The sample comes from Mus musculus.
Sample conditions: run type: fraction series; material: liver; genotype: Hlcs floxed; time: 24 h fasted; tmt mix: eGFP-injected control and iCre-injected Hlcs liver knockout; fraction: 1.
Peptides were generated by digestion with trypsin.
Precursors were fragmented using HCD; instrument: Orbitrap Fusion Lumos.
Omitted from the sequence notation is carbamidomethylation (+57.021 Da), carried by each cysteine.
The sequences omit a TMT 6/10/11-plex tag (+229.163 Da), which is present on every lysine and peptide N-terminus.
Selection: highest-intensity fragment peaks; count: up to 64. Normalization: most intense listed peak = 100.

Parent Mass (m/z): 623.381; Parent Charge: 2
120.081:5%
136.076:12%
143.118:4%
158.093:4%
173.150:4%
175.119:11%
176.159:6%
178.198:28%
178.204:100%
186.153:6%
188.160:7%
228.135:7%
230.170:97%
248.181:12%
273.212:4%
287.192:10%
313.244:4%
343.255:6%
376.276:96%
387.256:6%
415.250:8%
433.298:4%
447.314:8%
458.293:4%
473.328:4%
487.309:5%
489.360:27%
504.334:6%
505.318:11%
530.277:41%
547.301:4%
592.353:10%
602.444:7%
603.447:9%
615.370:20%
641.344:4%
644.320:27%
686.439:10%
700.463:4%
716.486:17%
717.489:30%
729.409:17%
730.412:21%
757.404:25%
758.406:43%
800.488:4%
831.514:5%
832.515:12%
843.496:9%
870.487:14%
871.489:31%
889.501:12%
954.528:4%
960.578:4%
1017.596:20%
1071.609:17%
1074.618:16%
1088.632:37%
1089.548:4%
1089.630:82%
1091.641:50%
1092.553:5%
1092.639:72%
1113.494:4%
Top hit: GQDNLIK
Posterior probability: 0.99
PTMs: only the fixed ones
Molecular formula: C49[13C]8H98N12[15N]2O16
Calculated monoisotopic mass: 1244.7494 Da
Matched intensity: 33%
Backbone bonds with an ion: 6 of 6
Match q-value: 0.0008
Order not fixed by the main ion series: none
What each peak is:
ion	m/z
y1	376.276
y2	489.360
y3	602.444
y4	716.486
y5	831.514
b1	287.192
b2	415.250
b3	530.277
b4	644.320
b5	757.404
b6	870.487
a2	387.256
a5	729.409
whole tag	230.170